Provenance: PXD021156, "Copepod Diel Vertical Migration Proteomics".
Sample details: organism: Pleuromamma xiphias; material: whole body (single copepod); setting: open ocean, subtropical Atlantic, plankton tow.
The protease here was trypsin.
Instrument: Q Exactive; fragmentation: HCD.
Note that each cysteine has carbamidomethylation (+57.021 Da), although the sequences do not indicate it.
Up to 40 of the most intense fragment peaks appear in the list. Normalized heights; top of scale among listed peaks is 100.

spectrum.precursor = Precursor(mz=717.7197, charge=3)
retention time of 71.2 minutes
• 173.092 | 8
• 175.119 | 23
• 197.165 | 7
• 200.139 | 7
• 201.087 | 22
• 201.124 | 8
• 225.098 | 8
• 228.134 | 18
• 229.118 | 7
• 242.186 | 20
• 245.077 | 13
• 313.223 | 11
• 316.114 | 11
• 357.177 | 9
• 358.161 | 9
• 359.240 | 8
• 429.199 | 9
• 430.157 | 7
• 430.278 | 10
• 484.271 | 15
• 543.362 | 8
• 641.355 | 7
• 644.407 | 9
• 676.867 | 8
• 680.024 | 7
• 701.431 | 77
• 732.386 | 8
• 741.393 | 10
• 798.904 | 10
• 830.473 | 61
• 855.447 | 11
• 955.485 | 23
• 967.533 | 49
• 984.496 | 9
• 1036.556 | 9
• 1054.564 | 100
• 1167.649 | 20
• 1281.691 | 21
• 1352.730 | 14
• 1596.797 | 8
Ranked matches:
1. LKAELEESNIGHEGTLAALR: near certain, 98%
PTMs: none
Chemical formula: C92H155N27O32
Mass error: +1.9 ppm
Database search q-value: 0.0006
Precursor neutral mass: 2150.137 Da
Residues whose order the peaks leave open: E6-G11, A18-L19
Labelled peaks: AE-CO internal (173.092), y1+ (175.119), KA internal (200.139), AE internal (201.087), NI internal (228.134), b2+ (242.186), b3+ (313.223), y3+ (359.240), y4+ (430.278), y9++ (484.271), y5+ (543.362), y6+ (644.407), y19+++ (680.024), y7+ (701.431), y15++ (798.904), y8+ (830.473), y16++ (855.447), y18++ (955.485), y9+ (967.533), y15+ (1596.797)